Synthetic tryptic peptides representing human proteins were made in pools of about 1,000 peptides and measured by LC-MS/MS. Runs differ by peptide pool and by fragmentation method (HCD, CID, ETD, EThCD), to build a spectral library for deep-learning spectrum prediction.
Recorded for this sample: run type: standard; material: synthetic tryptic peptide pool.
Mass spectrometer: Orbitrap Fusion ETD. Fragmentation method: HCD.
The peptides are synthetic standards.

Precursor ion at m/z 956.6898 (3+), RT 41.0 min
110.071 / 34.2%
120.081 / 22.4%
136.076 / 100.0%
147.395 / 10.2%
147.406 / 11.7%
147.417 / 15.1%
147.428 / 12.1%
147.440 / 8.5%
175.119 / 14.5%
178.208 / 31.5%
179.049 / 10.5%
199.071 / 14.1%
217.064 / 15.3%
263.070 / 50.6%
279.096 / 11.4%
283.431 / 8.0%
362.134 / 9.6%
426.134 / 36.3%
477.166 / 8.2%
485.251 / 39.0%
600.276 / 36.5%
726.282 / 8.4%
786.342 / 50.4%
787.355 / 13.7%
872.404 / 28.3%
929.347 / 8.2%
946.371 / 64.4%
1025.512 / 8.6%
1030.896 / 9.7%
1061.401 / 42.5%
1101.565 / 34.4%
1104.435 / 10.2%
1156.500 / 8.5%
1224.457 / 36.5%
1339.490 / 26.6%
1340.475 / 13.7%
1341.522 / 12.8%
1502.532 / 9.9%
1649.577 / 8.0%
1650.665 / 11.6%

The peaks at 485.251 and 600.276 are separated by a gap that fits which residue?
A gap of 115.025 fits aspartate (D), residue mass 115.027.

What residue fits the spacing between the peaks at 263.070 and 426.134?
The gap equals 163.064 and corresponds to tyrosine (Y), which has a residue mass of 163.063.

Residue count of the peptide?
Length: 21 residues.

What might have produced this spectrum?
  M[Oxidation]DYDSYQHYFYDYDC[Carbamidomethyl]GEDFYR	very high

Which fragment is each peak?
110.07	imm H
120.08	imm F
136.08	imm Y
175.12	y1+
199.07	b2-CH4SO+
263.07	b2+
279.10	internal DY
362.13	b3-CH4SO+
426.13	b3+
477.17	b4-CH4SO+
485.25	y3+
600.28	y4+
786.34	y6+
787.36	y6+ iso1
929.35	y7-NH3+
946.37	y7+
1030.90	y15-NH3++
1061.40	y8+
1224.46	y9+
1339.49	y10+
1340.48	y10+ iso1

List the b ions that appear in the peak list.
b2 and b3.

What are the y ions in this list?
y1, y3, y4, y6, y7, y8, y9 and y10.

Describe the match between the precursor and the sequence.
A theoretical m/z of 956.6882 puts the error at +1.7 ppm.